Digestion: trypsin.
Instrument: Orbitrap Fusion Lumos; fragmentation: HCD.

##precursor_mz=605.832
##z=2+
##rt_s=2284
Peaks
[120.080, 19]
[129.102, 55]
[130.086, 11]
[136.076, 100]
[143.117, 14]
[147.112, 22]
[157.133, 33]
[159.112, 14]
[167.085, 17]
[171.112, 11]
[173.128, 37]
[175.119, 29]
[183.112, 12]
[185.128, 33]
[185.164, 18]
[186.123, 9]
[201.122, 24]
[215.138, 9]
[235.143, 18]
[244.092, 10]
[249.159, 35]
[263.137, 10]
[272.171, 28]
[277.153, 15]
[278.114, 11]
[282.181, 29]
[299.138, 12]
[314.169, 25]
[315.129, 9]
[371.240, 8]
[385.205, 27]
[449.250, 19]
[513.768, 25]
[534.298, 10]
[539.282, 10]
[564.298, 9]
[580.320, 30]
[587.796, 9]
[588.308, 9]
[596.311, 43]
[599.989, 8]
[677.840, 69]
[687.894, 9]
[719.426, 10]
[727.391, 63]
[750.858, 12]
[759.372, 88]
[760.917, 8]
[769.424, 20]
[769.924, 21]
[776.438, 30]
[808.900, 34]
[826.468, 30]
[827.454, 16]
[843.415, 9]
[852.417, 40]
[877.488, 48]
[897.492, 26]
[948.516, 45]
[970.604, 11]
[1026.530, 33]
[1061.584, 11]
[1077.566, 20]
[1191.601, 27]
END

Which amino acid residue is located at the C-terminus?
Arginine, i.e. R.

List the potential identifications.
- ALEAVFGKYGR 99%

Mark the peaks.
120.080: imm. F, 136.076: imm. Y, 157.133: a(2), 175.119: y(1), 185.128: b(2), 314.169: b(3), 385.205: b(4), 449.250: y(8)^2, 513.768: y(9)^2, 580.320: y(5), 727.391: y(6), 826.468: y(7), 897.492: y(8), 1026.530: y(9)
Probable co-eluting peptide: ISVYYNEATGGKYVPR, charge 3, m/z 606.31; its peaks: 201.122: b(2), 272.171: y(2), 371.240: y(3), 776.438: y(7), 877.488: y(8), 1077.566: y(10)